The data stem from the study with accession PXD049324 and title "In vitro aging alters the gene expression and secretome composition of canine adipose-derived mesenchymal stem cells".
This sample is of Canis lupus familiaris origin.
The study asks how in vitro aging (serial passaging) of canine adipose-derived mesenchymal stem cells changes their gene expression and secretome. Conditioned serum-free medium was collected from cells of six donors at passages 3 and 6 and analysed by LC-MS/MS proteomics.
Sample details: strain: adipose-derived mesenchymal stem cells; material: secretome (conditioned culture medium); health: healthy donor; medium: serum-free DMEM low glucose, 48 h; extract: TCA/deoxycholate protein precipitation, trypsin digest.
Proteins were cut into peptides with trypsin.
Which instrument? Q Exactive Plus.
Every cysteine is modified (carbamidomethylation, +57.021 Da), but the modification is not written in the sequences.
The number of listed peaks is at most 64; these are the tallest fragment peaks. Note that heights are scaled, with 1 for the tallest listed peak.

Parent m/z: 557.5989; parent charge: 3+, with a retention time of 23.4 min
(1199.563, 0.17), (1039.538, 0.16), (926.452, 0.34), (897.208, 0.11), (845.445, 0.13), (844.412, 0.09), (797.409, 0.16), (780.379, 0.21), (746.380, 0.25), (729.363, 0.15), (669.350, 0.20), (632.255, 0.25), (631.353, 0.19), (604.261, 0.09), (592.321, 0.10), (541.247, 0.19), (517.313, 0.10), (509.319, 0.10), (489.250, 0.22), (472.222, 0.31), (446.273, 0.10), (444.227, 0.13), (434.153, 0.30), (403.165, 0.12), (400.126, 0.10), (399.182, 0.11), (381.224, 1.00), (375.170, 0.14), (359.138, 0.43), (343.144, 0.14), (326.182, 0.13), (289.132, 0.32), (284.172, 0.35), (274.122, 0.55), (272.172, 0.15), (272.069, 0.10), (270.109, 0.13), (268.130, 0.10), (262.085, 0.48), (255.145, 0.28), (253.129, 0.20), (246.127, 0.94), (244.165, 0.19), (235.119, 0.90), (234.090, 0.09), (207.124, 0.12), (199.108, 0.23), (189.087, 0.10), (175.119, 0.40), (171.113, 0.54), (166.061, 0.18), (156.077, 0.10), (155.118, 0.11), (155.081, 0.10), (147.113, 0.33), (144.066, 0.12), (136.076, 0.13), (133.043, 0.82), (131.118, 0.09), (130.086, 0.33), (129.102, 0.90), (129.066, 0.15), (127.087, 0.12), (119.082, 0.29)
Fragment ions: 147.11 -> y1 +K | 284.17 -> y2 +H | 381.22 -> y3 +P | 509.32 -> y4 +K | 669.35 -> y5 +C | 797.41 -> y6 +Q | 926.45 -> y7 +E | 1039.54 -> y8 +I | 1199.56 -> y9 +C | 199.11 -> b2 +PT | 359.14 -> b3 +C | 472.22 -> b4 +L | 632.26 -> b5 +C | 129.10 -> y1-18 | 130.09 -> y1-17 | 780.38 -> y6-17 | 171.11 -> a2 | 444.23 -> a4 | 604.26 -> a5 | 375.17 -> internal-TCL | 403.17 -> internal-CIE | 434.15 -> internal-CLC | 133.04 -> Imm-C(cam)
Ranking:
1. PTCLCIEQCKPHK (confident)
Modifications: only the fixed ones
Calculated monoisotopic mass: 1669.7739 Da
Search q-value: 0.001
Source protein: Follistatin-related protein 1 (FSTL1, A0A8C0RGH3)
Species: Canis lupus
Measured neutral mass: 1669.775 Da
Specificity: one end was not made by the enzyme